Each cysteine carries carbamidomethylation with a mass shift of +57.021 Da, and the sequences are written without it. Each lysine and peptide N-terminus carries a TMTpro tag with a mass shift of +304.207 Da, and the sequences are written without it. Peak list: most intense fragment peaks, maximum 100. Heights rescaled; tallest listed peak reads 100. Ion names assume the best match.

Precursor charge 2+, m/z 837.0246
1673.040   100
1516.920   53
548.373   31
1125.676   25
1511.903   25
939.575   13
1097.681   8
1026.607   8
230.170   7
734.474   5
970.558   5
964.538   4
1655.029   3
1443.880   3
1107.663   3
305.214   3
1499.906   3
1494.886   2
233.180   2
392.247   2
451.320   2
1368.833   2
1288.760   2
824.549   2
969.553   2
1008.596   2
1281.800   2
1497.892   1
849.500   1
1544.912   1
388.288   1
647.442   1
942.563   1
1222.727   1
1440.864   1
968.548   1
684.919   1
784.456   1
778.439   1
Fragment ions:
305.214,whole tag
392.247,b(1)
451.320,y(1)
548.373,y(2)
647.442,y(3)
734.474,y(4)
824.549,b(2)
849.500,y(5)
939.575,b(3)
1008.596,b(4)-H2O
1026.607,b(4)
1097.681,a(5)
1107.663,b(5)-H2O
1125.676,b(5)
1222.727,b(6)
1281.800,y(6)
1673.040,precursor
Shortlist:
1) SKDSVPK: 99%
Modifications: only the fixed ones | Elemental formula: C56[13C]21H132N12[15N]6O21 | Bond coverage: 6 of 6 | Neutral mass: 1672.035 Da | Order not shown by the fragments: none

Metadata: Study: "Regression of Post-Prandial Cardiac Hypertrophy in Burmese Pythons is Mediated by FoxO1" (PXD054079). This one is from Python bivittatus. Sample conditions: material: heart ventricle tissue; mixed: pooled feeding timepoints (TMT multiplex). For digestion, trypsin was used. Data were collected on Q Exactive HF-X. Multiply charged fragments may be listed at their singly charged m/z, since the data were charge-deconvoluted.